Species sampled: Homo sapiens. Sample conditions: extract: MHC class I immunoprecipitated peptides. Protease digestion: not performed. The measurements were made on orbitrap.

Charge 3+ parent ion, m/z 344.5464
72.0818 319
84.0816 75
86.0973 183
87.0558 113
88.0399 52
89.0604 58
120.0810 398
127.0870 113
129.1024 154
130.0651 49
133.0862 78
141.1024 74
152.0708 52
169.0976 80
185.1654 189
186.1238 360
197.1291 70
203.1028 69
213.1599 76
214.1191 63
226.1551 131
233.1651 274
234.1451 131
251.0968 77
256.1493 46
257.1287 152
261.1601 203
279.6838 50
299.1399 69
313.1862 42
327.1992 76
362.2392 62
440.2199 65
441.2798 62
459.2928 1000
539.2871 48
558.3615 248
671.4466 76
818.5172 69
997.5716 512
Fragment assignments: 459.2928 [y4], 120.0810 [imm(F)], 186.1238 [a2], 72.0818 [imm(V)], 233.1651 [int. FL-28], 558.3615 [y5], 261.1601 [int. FL], 185.1654 [int. LV-28], 86.0973 [imm(L/I)], 129.1024 [y1-18], 234.1451 [y2], 226.1551 [int. PK], 87.0558 [a1], 671.4466 [y6], 213.1599 [int. LV], 84.0816 [imm(K-17)], 197.1291 [int. VP], 818.5172 [y7], 214.1191 [b2], 441.2798 [y4-18], 362.2392 [y3], 279.6838 [y5(2+)], 313.1862 [int. PKS]
Ranking:
#1 NVFLVPKSK (prob. 99%)
Modifications: none | Chemical formula: C49H82N12O12 | Mass error: -0.1 ppm | Share of listed intensity explained: 72% | Protein match: Nuclear factor erythroid 2-related factor 2 (NFE2L2, Q16236) | Organism: Homo sapiens | Precursor neutral mass: 1030.617 Da | Stretches of unproven order: N1-V2, S8-K9